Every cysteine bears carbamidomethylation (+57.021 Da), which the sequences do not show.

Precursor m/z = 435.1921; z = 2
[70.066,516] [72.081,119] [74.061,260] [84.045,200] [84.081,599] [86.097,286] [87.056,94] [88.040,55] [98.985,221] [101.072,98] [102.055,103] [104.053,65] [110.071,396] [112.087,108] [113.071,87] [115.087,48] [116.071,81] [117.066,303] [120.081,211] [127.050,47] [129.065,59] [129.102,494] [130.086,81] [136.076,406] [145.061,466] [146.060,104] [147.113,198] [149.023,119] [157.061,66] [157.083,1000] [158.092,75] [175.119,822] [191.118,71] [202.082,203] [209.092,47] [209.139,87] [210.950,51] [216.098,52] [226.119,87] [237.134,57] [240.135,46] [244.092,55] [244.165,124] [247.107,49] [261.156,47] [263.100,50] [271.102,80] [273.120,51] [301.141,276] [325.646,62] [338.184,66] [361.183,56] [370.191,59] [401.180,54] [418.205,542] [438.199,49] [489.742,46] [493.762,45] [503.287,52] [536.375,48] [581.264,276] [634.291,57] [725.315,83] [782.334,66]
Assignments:
y_1 175.12
y_3 361.18
y_4 418.21
y_5 581.26
y_7 725.32
y_8 782.33
b_2 145.06
b_3 202.08
y_1-NH3 158.09
y_2-NH3 273.12
y_4-NH3 401.18
y_6-H2O++ 325.65
b_2-H2O 127.05
b_4-H2O 271.10
a_2 117.07
internal-GAD 244.09
Imm-D 88.04
Imm-R-NH3 112.09
Imm-Y 136.08
Proposed peptide: SGGSYGADR
Certainty: high
Calculated mass: 868.3675 Da | Mass error: +2.5 ppm | Matched intensity: 35% | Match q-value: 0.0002 | Protein: TATA-box binding protein associated factor 15 (Taf15, B2RYG5) | Species: Rattus norvegicus | Measured neutral mass: 868.370 Da | Order taken from the database: A7-D8

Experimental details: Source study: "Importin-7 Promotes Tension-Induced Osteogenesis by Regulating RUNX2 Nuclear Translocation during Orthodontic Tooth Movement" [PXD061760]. The origin of the sample is Rattus norvegicus. The sample: material: bone marrow mesenchymal stem cells (lysate); pull-down: anti-IPO7 antibody; extract: immunoprecipitate. Digestion enzyme: trypsin. The experiment used Q Exactive as its mass spectrometer. Charge deconvolution was applied to those fragments whose charge was readable.